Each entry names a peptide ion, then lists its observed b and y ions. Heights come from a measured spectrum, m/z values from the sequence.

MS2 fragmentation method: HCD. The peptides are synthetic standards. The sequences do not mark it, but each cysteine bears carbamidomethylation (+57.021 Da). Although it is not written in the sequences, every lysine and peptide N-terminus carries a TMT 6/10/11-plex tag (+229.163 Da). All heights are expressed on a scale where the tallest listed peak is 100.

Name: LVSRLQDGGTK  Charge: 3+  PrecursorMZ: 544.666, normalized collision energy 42
1. 239.165 (2.0%) "y2++"
2. 343.254 (47.0%) "b1"
3. 376.276 (47.0%) "y1"
4. 399.774 (2.0%) "b5++"
5. 442.323 (50.0%) "b2"
6. 463.803 (11.0%) "b6++"
7. 477.323 (19.0%) "y2"
8. 521.316 (79.0%) "b7++"
9. 529.355 (20.0%) "b3"
10. 534.345 (19.0%) "y3"
11. 549.827 (3.0%) "b8++"
12. 578.338 (5.0%) "b9++"
13. 591.366 (100.0%) "y4"
14. 595.838 (7.0%) "y9++"
15. 628.862 (4.0%) "b10++"
16. 645.372 (17.0%) "y10++"
17. 706.393 (35.0%) "y5"
18. 798.540 (3.0%) "b5"
19. 834.452 (9.0%) "y6"
20. 947.536 (5.0%) "y7"
21. 1041.625 (4.0%) "b7"

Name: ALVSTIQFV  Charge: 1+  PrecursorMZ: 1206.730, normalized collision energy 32
1. 118.086 (2.0%) "y1"
2. 265.155 (2.0%) "y2"
3. 301.207 (43.0%) "b1"
4. 393.213 (2.0%) "y3"
5. 414.291 (92.0%) "b2"
6. 506.297 (1.0%) "y4"
7. 513.360 (100.0%) "b3"
8. 600.392 (67.0%) "b4"
9. 701.440 (96.0%) "b5"
10. 814.524 (61.0%) "b6"
11. 942.582 (70.0%) "b7"
12. 1089.651 (20.0%) "b8"

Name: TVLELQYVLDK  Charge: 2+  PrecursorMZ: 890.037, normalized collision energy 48
1. 331.218 (100.0%) "b1"
2. 376.276 (58.0%) "y1"
3. 430.286 (79.0%) "b2"
4. 491.303 (12.0%) "y2"
5. 543.370 (41.0%) "b3"
6. 604.387 (10.0%) "y3"
7. 672.413 (55.0%) "b4"
8. 703.455 (5.0%) "y4"
9. 785.497 (13.0%) "b5"
10. 866.518 (2.0%) "y5"
11. 913.556 (11.0%) "b6"
12. 1076.619 (2.0%) "b7"

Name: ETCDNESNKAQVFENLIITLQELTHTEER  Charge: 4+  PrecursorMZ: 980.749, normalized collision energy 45
1. 175.119 (50.0%) "y1"
2. 304.162 (23.0%) "y2"
3. 359.213 (24.0%) "b1"
4. 433.204 (6.0%) "y3"
5. 460.260 (9.0%) "b2"
6. 534.252 (11.0%) "y4"
7. 620.291 (13.0%) "b3"
8. 671.311 (17.0%) "y5"
9. 735.318 (42.0%) "b4"
10. 768.872 (31.0%) "b9++"
11. 772.358 (19.0%) "y6"
12. 804.390 (33.0%) "b10++"
13. 849.361 (16.0%) "b5"
14. 868.420 (100.0%) "b11++"
15. 885.442 (21.0%) "y7"
16. 917.954 (40.0%) "b12++"
17. 978.404 (16.0%) "b6"
18. 991.488 (18.0%) "b13++"
19. 1014.485 (15.0%) "y8"
20. 1056.009 (24.0%) "b14++"
21. 1113.031 (58.0%) "b15++"
22. 1142.544 (24.0%) "y9"
23. 1169.573 (8.0%) "b16++"
24. 1179.479 (8.0%) "b8"
25. 1255.628 (13.0%) "y10"
26. 1356.675 (19.0%) "y11"
27. 1469.759 (14.0%) "y12"

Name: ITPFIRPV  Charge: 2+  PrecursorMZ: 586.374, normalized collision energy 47
1. 215.139 (76.0%) "y2"
2. 343.254 (67.0%) "b1"
3. 364.726 (1.0%) "y6++"
4. 371.240 (10.0%) "y3"
5. 444.302 (100.0%) "b2"
6. 479.308 (4.0%) "b6++"
7. 484.324 (5.0%) "y4"
8. 541.355 (3.0%) "b3"
9. 631.393 (4.0%) "y5"
10. 688.423 (47.0%) "b4"
11. 728.445 (20.0%) "y6"
12. 801.507 (7.0%) "b5"
13. 829.493 (8.0%) "y7"

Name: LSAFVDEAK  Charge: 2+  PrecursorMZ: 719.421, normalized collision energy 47
1. 343.254 (78.0%) "b1"
2. 376.276 (41.0%) "y1"
3. 430.286 (100.0%) "b2"
4. 447.313 (36.0%) "y2"
5. 501.323 (83.0%) "b3"
6. 576.355 (30.0%) "y3"
7. 648.392 (47.0%) "b4"
8. 691.382 (16.0%) "y4"
9. 747.460 (8.0%) "b5"
10. 790.451 (7.0%) "y5"
11. 862.487 (33.0%) "b6"
12. 937.519 (4.0%) "y6"
13. 991.530 (6.0%) "b7"
14. 1008.556 (2.0%) "y7"
15. 1062.567 (1.0%) "b8"
16. 1095.588 (3.0%) "y8"